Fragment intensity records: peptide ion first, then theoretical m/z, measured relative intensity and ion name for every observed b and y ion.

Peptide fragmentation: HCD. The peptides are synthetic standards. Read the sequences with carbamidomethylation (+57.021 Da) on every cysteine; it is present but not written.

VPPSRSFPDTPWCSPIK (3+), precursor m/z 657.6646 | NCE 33
147.1128 94 y1
197.1284 116 b2
260.1969 27 y2
357.2496 139 y3
444.2258 153 y7++
444.2816 83 y4
494.7497 21 y8++
600.7896 6 y10++
604.3123 110 y5
771.4148 25 b7
790.3916 113 y6
839.4063 29 y14++
887.4444 297 y7
887.9327 999 y15++
936.4591 130 y16++
983.4945 53 b9
988.4921 125 y8
1084.5422 23 b10
1103.5190 100 y9
1200.5718 47 y10

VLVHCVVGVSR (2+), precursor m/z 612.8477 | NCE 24
175.1190 22 y1
213.1598 252 b2
262.1510 80 y2
312.2282 57 b3
361.2194 18 y3
388.7078 8 y7++
418.2408 109 y4
449.2871 189 b4
457.2373 999 y8++
506.7715 839 y9++
517.3093 98 y5
563.3135 188 y10++
609.3177 85 b5
616.3777 156 y6
708.3862 67 b6
776.4083 431 y7
807.4545 81 b7
864.4760 22 b8
913.4672 348 y8
963.5444 56 b9
1012.5356 132 y9
1050.5764 19 b10
1125.6198 8 y10

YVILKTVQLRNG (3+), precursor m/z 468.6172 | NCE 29
263.1390 418 b2
458.2722 834 y8++
459.2674 359 y4
514.8142 450 y9++
571.3562 999 y10++
620.8904 441 y11++
686.3944 248 y6
787.4421 551 y7
915.5370 371 y8

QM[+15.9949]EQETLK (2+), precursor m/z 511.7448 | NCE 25
147.1128 722 y1
260.1969 273 y2
276.1013 237 b2
361.2445 620 y3
405.1439 120 b3
447.7155 95 y7++
490.2871 835 y4
618.3457 476 y5
747.3883 999 y6
894.4237 106 y7

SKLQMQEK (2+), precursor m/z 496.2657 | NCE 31
147.1128 151 y1
216.1343 418 b2
276.1554 87 y2
329.2183 142 b3
404.2140 78 y3
452.7497 162 y7++
457.2769 19 b4
535.2545 283 y4
588.3174 19 b5
663.3130 346 y5
776.3971 999 y6
845.4186 46 b7

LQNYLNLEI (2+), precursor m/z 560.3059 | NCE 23
132.1019 891 y1
242.1499 180 b2
261.1445 424 y2
356.1928 91 b3
374.2286 165 y3
488.2715 168 y4
519.2562 378 b4
601.3555 100 y5
632.3402 434 b5
746.3832 999 b6
859.4672 932 b7
988.5098 547 b8

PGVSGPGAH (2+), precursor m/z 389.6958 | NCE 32
155.0815 536 b2
156.0768 999 y1
227.1139 56 y2
254.1499 75 b3
381.1881 289 y4
438.2096 178 y5
525.2416 258 y6
681.3315 160 y8

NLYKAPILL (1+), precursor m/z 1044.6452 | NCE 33
228.1343 700 b2
245.1860 87 y2
391.1976 790 b3
455.3228 194 y4
519.2925 79 b4
526.3599 70 y5
590.3297 999 b5
654.4549 110 y6
687.3824 48 b6
800.4665 49 b7
913.5505 35 b8

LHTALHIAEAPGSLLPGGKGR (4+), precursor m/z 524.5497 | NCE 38
175.1190 69 y1
191.1152 43 y6+++
232.1404 11 y2
237.6428 11 y5++
251.1503 205 b2
286.1692 433 y6++
337.1927 101 b6++
342.7112 13 y7++
352.1979 18 b3
360.2354 8 y3
393.7347 27 b7++
417.2568 49 y4
423.2350 51 b4
429.2532 38 b8++
433.5666 7 b13+++
474.2783 258 y5
493.7745 103 b9++
519.8063 39 y11++
529.2931 180 b10++
536.3191 60 b5
555.3250 26 y12++
571.3311 999 y6
577.8195 13 b11++
606.3302 67 b12++
649.8462 34 b13++
655.3647 21 y14++
673.3780 71 b6
684.4152 77 y7
706.3882 16 b14++
786.4621 45 b7
797.4992 12 y8
857.4992 25 b8
941.5527 13 y10
986.5418 47 b9
1038.6055 20 y11
1057.5789 107 b10
1298.6852 9 b13

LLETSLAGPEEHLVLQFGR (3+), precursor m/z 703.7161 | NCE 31
175.1190 394 y1
227.1754 803 b2
232.1404 81 y2
356.2180 115 b3
379.2088 75 y3
485.2851 66 y8++
507.2674 123 y4
544.2977 91 b5
620.3515 314 y5
662.8541 326 y11++
691.3647 999 y12++
719.4199 244 y6
726.8834 893 y13++
783.4254 406 y14++
785.4404 165 b8
826.9414 394 y15++
832.5040 193 y7
877.4652 562 y16++
941.9865 582 y17++
969.5629 106 y8
1324.7008 90 y11
1381.7223 114 y12

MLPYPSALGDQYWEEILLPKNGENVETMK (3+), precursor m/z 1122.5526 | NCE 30
245.1318 309 b2
342.1846 178 b3
508.2436 66 y4
623.8085 189 y11++
680.3505 66 y12++
1021.4619 232 y9
1161.0778 73 y19++
1246.6096 999 y11
1247.1019 232 y21++
1303.6439 240 y22++
1359.6937 244 y12
1431.2050 342 y25++
1472.7777 157 y13
1561.2629 61 y27++